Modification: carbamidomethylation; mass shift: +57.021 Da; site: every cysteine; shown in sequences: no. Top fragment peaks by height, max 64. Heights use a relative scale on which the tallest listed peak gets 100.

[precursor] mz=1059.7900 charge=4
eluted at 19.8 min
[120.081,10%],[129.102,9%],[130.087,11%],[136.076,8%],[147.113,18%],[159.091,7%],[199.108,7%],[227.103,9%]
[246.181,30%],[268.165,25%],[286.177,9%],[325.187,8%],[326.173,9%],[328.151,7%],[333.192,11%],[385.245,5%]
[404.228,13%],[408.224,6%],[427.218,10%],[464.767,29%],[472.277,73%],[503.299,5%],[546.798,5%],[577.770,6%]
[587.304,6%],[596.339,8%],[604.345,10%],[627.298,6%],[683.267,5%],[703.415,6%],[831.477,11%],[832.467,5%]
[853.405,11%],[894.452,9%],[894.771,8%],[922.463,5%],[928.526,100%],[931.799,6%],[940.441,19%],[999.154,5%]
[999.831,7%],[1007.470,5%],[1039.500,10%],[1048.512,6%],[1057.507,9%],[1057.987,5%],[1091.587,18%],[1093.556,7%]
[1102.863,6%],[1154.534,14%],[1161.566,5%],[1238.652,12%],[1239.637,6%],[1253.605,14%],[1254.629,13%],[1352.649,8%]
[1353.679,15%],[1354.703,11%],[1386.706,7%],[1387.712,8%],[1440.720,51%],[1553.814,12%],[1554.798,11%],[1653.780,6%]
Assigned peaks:
147.113: y1 +K
333.192: y2 +W
404.228: y3 +A
503.299: y4 +V
604.345: y5 +T
703.415: y6 +V
831.477: y8 +GA
928.526: y9 +P
464.767: y9^2
1091.587: y10 +Y
1238.652: y11 +F
1353.679: y12 +D
1440.720: y13 +S
1553.814: y14 +I
129.102: y1-H2O
130.087: y1-NH3
199.108: internal-PT
268.165: internal-ATL-H2O
286.177: internal-ATL
325.187: internal-PGAV
385.245: internal-ATLV
120.081: imm(F)
136.076: imm(Y)
159.091: imm(W)
Peptide call: AN[+0.9840]PTVTLFPPSSEELQANKATLVCLISDFYPGAVTVAWK [unlikely] or ANPTVTLFPPSSEELQAN[+0.9840]KATLVCLISDFYPGAVTVAWK [unlikely] or ANPTVTLFPPSSEELQ[+0.9840]ANKATLVCLISDFYPGAVTVAWK [unlikely] or ANPTVTLFPPSSEELQANKATLVCLISDFYPGAVTVAWK at M+1 [unlikely]
Precursor neutral mass: 4235.131 Da

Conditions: Organism of origin: Homo sapiens. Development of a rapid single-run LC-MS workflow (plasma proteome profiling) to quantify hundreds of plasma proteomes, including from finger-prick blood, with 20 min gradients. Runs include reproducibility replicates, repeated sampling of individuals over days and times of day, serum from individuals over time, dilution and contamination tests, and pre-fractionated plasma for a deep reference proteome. Sample details: material: serum. The sample was digested using trypsin. Precursors were fragmented using HCD.